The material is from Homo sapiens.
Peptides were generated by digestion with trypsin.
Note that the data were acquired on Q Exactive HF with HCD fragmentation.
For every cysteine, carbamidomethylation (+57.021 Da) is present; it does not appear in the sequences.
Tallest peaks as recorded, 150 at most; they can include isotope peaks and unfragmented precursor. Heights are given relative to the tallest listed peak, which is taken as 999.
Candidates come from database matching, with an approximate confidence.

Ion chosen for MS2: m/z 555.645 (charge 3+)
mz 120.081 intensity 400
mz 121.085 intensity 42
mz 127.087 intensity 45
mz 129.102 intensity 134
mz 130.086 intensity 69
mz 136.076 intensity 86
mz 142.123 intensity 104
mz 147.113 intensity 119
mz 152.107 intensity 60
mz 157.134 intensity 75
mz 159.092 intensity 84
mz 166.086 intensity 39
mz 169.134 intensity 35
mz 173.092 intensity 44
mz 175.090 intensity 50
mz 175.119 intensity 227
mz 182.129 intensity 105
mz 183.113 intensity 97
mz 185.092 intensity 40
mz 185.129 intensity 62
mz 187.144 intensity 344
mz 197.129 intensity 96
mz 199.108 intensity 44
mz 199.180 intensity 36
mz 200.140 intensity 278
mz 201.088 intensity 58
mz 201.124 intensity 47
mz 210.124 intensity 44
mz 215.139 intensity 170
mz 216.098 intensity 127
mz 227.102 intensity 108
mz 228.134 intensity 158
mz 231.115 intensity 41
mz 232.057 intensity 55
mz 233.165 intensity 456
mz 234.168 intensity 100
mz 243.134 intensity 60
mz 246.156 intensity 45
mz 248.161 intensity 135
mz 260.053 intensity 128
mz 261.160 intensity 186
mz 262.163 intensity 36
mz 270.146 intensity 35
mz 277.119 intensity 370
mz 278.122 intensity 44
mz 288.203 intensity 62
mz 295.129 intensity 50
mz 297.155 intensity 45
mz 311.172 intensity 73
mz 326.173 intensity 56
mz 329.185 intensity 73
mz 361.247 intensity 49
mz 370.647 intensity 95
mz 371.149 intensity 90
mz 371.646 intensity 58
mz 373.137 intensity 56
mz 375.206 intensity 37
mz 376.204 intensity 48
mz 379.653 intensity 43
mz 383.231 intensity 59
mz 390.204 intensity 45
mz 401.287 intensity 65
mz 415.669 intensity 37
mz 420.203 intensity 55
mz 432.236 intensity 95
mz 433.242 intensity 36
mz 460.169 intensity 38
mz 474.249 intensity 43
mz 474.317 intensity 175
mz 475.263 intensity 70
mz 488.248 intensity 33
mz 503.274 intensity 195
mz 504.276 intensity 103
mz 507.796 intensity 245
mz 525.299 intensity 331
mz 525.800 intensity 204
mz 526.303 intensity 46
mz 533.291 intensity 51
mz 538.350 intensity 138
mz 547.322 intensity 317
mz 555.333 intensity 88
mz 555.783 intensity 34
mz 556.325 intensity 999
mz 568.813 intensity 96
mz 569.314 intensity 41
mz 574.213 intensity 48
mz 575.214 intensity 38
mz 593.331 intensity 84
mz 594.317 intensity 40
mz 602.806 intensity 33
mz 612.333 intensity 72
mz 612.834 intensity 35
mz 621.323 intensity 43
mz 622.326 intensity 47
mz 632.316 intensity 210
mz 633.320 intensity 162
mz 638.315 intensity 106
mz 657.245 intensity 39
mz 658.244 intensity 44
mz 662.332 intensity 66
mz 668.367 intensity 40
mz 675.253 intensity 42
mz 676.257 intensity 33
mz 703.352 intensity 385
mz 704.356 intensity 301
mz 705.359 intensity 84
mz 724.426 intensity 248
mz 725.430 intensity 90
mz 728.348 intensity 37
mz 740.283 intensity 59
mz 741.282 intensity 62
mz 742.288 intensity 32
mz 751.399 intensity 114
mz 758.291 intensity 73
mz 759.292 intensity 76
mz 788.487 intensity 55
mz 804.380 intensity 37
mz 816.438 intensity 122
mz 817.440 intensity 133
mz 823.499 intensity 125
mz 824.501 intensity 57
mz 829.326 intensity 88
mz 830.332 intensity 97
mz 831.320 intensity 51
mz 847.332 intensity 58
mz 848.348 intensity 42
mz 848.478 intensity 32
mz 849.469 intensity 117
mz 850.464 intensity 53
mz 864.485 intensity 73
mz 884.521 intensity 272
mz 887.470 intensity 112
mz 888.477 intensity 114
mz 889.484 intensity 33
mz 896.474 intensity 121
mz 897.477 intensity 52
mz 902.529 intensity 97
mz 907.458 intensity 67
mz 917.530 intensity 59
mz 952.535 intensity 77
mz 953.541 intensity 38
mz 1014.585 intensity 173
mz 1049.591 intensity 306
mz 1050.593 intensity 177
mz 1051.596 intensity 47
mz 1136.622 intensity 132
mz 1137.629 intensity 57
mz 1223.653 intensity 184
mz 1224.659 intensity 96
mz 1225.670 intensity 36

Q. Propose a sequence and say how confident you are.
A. LTNLSSPEVWHLLR (99%)

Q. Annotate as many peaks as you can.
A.
175.12 y1
288.20 y2
401.29 y3
538.35 y4
724.43 y5
823.50 y6
952.54 y7
1049.59 y8
525.30 y8++
1136.62 y9
568.81 y9++
1223.65 y10
612.33 y10++
215.14 b2
329.19 b3
261.16 y4-NH3++
197.13 b2-H2O
311.17 b3-H2O
187.14 a2
326.17 internal PEV
159.09 W immonium
525.80 y8++ M+1
526.30 y8++ M+2
569.31 y9++ M+1
612.83 y10++ M+1
725.43 y5 M+1
824.50 y6 M+1
953.54 y7 M+1
1050.59 y8 M+1
1051.60 y8 M+2
1137.63 y9 M+1
1224.66 y10 M+1
1225.67 y10 M+2

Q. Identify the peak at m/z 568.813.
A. Peak at m/z 568.813, assigned y9++: the last 9 residues (SPEVWHLLR), charge 2+.

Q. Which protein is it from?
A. DNA repair protein XRCC3 (XRCC3, O43542), residues 38 to 51.

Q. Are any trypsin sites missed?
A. No.